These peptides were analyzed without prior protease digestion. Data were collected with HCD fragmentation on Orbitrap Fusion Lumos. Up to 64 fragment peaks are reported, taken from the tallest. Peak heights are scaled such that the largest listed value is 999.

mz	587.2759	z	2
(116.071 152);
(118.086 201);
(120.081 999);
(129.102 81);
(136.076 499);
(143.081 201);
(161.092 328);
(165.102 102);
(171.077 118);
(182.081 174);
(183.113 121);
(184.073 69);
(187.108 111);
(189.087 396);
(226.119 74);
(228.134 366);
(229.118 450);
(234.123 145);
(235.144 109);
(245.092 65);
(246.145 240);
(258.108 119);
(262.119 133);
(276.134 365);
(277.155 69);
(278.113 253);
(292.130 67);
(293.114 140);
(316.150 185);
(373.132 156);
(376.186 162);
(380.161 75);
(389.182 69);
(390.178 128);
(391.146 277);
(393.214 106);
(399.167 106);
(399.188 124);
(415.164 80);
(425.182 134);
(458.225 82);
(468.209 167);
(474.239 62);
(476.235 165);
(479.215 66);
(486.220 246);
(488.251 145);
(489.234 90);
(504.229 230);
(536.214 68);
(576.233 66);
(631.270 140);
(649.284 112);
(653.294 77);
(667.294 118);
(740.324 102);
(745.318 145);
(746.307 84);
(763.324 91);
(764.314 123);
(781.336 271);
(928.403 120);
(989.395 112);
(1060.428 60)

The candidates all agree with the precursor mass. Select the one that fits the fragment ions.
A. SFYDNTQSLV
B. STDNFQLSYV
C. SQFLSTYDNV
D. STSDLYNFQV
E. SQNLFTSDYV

The peptide is STSDLYNFQV (D).

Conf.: very strong
Interpreted peaks: y1 118.086 | Imm-F 120.081 | Imm-Y 136.076 | a2 161.092 | b2-H2O 171.077 | b2 189.087 | y2-H2O 228.134 | y2-NH3 229.118 | int NF-CO 234.123 | y2 246.145 | b3-H2O 258.108 | int NF 262.119 | int FQ 276.134 | int LY 277.155 | int YN 278.113 | int SDL 316.150 | b4-H2O 373.132 | y3-NH3 376.186 | int NFQ 390.178 | b4 391.146 | y3 393.214 | int YNF 425.182 | a5 476.235 | int SDLY 479.215 | b5-H2O 486.220 | b5 504.229 | b6-H2O 649.284 | y5-NH3 653.294 | b6 667.294 | b7-H2O 763.324 | b7-NH3 764.314 | b7 781.336 | b8 928.403